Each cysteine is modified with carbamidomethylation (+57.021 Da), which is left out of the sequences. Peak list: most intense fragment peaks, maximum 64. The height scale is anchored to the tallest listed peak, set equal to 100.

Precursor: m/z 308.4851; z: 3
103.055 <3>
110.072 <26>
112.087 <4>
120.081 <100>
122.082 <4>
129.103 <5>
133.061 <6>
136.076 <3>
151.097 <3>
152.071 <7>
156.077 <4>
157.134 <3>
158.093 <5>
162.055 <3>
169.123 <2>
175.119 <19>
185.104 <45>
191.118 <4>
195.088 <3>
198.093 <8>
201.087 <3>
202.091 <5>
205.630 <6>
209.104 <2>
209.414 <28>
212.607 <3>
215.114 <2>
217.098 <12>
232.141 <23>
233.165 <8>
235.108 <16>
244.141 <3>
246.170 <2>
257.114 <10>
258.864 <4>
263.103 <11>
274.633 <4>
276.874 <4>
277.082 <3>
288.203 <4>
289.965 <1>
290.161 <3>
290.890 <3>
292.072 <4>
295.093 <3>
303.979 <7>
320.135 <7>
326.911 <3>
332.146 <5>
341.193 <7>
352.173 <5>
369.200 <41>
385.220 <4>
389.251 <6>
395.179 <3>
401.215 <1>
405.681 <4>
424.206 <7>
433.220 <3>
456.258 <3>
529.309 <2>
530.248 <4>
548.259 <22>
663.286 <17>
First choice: none found
Observed mass: 922.433 Da

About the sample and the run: The sample comes from Mus musculus. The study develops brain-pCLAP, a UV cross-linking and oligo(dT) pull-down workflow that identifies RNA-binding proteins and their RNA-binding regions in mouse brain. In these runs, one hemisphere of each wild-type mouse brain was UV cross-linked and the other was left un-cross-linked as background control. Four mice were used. Sample conditions: material: brain hemisphere dissociated cells; genotype: wild type (R6/2 littermate); treatment: UV cross-linked (254 nm); extract: oligo(dT) pull-down of RNA-bound peptides; method: Q Exactive HF, C18 nanoLC, DDA. Proteolysis was carried out with trypsin. Fragmentation was done with HCD.